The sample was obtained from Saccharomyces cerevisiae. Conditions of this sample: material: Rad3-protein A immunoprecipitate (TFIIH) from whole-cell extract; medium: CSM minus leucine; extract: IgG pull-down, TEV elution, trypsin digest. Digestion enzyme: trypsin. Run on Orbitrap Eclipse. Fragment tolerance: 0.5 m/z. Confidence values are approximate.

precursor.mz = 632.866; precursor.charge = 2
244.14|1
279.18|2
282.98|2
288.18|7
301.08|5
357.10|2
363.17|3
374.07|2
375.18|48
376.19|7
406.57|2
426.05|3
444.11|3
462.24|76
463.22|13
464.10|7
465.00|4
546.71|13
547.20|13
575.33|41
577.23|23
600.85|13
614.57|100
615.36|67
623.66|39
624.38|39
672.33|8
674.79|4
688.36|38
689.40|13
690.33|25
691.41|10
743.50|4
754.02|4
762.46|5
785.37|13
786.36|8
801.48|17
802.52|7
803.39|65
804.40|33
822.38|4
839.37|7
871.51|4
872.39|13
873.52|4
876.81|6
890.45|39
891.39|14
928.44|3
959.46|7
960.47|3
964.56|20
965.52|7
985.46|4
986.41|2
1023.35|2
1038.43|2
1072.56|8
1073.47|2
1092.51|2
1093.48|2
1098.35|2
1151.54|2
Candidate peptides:
1. ATQYLILSSLR (99%)
Intensity explained: 65%; Backbone bonds with an ion: 8 of 10; Source protein: DNA repair protein RAD2 (RAD2, P07276); Species: Saccharomyces cerevisiae; Measured neutral mass: 1263.717 Da; Residues the ladder does not order: A1-T2, L10-R11
Assigned peaks:
* 282.98 = b3-H2O+
* 288.18 = y2+
* 301.08 = b3+
* 375.18 = y3+
* 376.19 = y3+ iso1
* 462.24 = y4+
* 463.22 = y4+ iso1
* 547.20 = y9++
* 575.33 = y5+
* 577.23 = b5+
* 623.66 = parent-H2O++
* 672.33 = b6-H2O+
* 688.36 = y6+
* 689.40 = y6+ iso1
* 690.33 = b6+
* 691.41 = b6+ iso1
* 785.37 = b7-H2O+
* 801.48 = y7+
* 802.52 = y7+ iso1
* 803.39 = b7+
* 804.40 = b7+ iso1
* 872.39 = b8-H2O+
* 890.45 = b8+
* 891.39 = b8+ iso1
* 959.46 = b9-H2O+
* 964.56 = y8+
* 965.52 = y8+ iso1
* 1072.56 = b10-H2O+